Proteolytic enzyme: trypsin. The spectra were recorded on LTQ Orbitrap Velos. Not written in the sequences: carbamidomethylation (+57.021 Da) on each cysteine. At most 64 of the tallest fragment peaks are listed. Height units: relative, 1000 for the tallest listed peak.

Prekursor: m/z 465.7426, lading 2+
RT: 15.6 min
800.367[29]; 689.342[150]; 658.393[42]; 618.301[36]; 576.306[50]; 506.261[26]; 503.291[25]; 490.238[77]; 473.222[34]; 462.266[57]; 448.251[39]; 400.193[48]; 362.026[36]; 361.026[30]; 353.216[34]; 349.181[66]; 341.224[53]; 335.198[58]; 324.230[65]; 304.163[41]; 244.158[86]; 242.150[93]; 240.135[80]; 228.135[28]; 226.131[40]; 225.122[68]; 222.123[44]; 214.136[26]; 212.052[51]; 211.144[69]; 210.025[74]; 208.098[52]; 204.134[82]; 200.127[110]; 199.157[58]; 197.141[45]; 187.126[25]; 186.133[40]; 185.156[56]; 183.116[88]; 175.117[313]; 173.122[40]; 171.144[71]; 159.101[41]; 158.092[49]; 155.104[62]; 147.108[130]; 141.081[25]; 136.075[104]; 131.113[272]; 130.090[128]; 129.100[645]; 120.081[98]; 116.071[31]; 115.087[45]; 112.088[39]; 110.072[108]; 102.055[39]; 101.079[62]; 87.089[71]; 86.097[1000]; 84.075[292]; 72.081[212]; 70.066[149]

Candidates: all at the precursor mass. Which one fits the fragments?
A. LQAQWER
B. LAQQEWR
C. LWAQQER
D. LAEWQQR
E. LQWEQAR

A fits best. b and y ions matched in the spectrum: 6 for A, 3 for B, 2 for C, 1 for D and 3 for E.

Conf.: 99%
Fragment ions: {"86.097": "immonium L/I", "102.055": "immonium E", "112.088": "immonium R-NH3", "158.092": "y1-NH3", "175.117": "y1", "225.122": "b2-NH3", "242.150": "b2", "304.163": "y2", "400.193": "y6-H2O++", "473.222": "y3-NH3", "490.238": "y3", "618.301": "y4", "689.342": "y5", "800.367": "y6-NH3"}